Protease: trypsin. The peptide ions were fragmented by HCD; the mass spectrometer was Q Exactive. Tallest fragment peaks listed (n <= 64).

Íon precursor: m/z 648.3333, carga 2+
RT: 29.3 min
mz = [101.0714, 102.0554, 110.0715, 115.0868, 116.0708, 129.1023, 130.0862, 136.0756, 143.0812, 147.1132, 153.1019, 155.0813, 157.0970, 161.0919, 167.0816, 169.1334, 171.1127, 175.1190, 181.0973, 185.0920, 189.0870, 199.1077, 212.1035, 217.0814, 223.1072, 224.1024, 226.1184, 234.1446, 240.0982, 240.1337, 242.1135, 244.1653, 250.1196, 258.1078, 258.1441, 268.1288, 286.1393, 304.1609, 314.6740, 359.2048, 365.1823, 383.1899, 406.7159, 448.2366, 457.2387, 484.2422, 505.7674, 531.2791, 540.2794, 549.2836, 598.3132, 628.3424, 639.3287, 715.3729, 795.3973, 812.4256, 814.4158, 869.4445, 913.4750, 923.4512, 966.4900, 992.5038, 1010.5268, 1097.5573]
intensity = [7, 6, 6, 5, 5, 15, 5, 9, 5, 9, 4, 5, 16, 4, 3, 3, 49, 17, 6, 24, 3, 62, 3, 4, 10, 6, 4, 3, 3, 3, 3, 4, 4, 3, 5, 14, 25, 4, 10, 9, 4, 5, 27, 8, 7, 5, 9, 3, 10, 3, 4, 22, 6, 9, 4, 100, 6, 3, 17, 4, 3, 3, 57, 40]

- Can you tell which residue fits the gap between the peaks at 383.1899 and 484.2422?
  A residue mass of 101.0477, that of threonine (T), matches the observed gap of 101.0523.

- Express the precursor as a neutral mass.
  1294.652 Da, the result of (m/z minus 1.00728) times 2.

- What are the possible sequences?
  TPSPTPSPQVER 0.99

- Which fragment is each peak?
  y7	812.4256
b2	199.1077
y9	1010.5268
a2	171.1127
y10	1097.5573
y7++	406.7159
b3	286.1393
int. PS	185.0920
y5	628.3424
y1	175.1190
y8	913.4750
int. PS-CO	157.0970
b3-H2O	268.1288
y10-H2O++	540.2794
y6	715.3729
y9++	505.7674
y8-H2O++	448.2366
immonium Q	101.0714
y8++	457.2387
b2-H2O	181.0973
prec-H2O++	639.3287
immonium E	102.0554
b4	383.1899
a3	258.1441
b5	484.2422
b4-H2O	365.1823
y7-NH3	795.3973
y2	304.1609
int. PQ	226.1184
y10++	549.2836
b10	992.5038
int. PS-H2O	167.0816

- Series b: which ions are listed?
  b2, b3, b4, b5 and b10.

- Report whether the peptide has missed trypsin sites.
  Missed cleavages: none.